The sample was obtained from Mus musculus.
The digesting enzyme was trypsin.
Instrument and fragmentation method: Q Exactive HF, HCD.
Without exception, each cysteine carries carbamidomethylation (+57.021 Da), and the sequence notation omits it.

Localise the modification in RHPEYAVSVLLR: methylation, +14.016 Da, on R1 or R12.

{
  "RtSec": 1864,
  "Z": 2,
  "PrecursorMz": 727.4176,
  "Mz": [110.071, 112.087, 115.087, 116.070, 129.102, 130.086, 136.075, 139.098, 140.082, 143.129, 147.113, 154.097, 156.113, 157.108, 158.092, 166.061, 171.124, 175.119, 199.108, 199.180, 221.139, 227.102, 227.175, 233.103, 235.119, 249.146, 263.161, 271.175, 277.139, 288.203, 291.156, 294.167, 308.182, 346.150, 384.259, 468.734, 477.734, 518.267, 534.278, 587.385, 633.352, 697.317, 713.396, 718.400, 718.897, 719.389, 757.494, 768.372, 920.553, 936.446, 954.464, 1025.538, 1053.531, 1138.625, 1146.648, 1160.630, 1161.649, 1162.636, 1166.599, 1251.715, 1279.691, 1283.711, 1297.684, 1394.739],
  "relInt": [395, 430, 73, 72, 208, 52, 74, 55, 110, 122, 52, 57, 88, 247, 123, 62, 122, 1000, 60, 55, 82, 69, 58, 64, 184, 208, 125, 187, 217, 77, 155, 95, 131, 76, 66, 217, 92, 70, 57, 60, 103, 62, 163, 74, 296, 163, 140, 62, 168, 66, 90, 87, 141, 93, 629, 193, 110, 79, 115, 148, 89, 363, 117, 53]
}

The site that agrees with y1 at 175.119, y10 at 1146.648 and y11 at 1283.711 is R1 and not R12. Result: site R1, R[Methyl]HPEYAVSVLLR.

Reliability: very likely
Ion assignments:
  110.071 immonium H
  112.087 immonium R-NH3
  136.075 immonium Y
  143.129 a1
  157.108 y1-H2O
  158.092 y1-NH3
  175.119 y1
  199.108 int PE-CO
  199.180 int LL-CO
  227.102 int PE
  227.175 int LL
  235.119 int HP
  271.175 y2-NH3
  288.203 y2
  291.156 b2-NH3
  308.182 b2
  384.259 y3-NH3
  468.734 b8-H2O++
  477.734 b8++
  518.267 b9-H2O++
  534.278 b4
  587.385 y5
  633.352 y11-H2O++
  718.400 precursor-H2O++
  718.897 precursor-NH3++
  757.494 y7
  768.372 b6
  920.553 y8
  954.464 b8
  1053.531 b9
  1146.648 y10
  1251.715 a11
  1279.691 b11
  1283.711 y11